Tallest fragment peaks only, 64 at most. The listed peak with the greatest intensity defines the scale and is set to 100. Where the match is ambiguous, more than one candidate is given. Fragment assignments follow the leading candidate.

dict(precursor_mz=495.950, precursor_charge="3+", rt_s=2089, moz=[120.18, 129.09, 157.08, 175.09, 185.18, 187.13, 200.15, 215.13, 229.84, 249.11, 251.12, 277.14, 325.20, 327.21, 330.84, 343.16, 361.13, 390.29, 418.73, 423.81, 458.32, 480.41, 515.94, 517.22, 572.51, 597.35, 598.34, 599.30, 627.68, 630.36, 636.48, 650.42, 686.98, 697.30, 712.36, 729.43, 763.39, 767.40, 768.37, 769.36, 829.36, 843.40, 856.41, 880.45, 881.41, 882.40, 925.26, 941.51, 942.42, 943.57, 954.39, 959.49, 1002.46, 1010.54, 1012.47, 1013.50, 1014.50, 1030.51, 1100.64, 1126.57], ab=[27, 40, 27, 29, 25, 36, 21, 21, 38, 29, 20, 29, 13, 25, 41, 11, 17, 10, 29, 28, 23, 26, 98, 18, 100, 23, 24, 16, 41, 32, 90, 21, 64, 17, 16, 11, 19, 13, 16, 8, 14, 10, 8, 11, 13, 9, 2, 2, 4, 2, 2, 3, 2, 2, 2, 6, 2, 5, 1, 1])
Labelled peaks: no assignments
Possible peptides: no reliable match
Precursor neutral mass: 1484.828 Da

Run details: Digestion protease: trypsin. Note that the data were acquired on Orbitrap Fusion with HCD fragmentation. Expect fragment mass errors of up to 0.5 m/z.